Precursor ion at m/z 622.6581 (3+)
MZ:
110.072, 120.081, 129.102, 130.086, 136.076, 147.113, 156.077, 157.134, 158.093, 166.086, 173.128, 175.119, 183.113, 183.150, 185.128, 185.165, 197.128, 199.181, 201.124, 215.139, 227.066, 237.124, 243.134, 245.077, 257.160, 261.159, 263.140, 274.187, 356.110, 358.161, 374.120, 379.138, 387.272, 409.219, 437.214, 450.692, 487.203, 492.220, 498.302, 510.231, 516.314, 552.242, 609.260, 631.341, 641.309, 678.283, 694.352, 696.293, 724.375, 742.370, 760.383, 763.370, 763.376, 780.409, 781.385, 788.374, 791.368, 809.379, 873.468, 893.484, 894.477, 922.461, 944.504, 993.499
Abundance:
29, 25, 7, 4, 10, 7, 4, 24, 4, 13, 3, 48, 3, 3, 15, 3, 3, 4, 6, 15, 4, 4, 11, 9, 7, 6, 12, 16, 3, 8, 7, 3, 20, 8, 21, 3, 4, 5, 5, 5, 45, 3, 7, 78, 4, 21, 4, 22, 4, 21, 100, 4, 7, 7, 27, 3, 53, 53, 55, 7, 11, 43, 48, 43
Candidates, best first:
1) DALHN[+0.9840]GSLLALEDELVR (secure, 98%)
Formula: C80H132N22O29 | Theoretical neutral mass: 1864.9531 Da | Mass error: -0.3 ppm | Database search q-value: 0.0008 | Source protein: SFRICE_019526 (LOC118268857, A0A2H1VDG5) | Protein positions: 747-763 | Taxon: Spodoptera frugiperda | Measured neutral mass: 1864.952 Da | Order taken from the database: D1-H4
Assignments: 175.119: y1, 274.187: y2, 387.272: y3, 516.314: y4, 631.341: y5, 760.383: y6, 873.468: y7, 944.504: y8, 437.214: b4, 552.242: b5, 609.260: b6, 696.293: b7, 809.379: b8, 922.461: b9, 993.499: b10, 158.093: y1-17, 257.160: y2-17, 498.302: y4-18, 742.370: y6-18, 678.283: b7-18, 791.368: b8-18, 788.374: b15-17^2, 409.219: a4, 781.385: a8, 157.134: int AL-28, 173.128: int SL-28, 183.113: int SL-18, 185.128: int AL, 201.124: int SL, 215.139: int LE-28, 227.066: int ED-18, 243.134: int LE, 245.077: int ED, 356.110: int EDE-18, 358.161: int LED, 374.120: int EDE, 487.203: int LEDE, 110.072: immonium H

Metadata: Species listed for the study: Spodoptera frugiperda and Trichoplusia ni. Conditions of this sample: strain: Sf21; material: cells; extract: tryptic peptides, high pH reversed-phase prefractionated; method: MaxQuant Andromeda peak list, HCD FTMS. The proteins had been digested by trypsin. Fragments with a clear isotope pattern were recalculated as singly charged ions.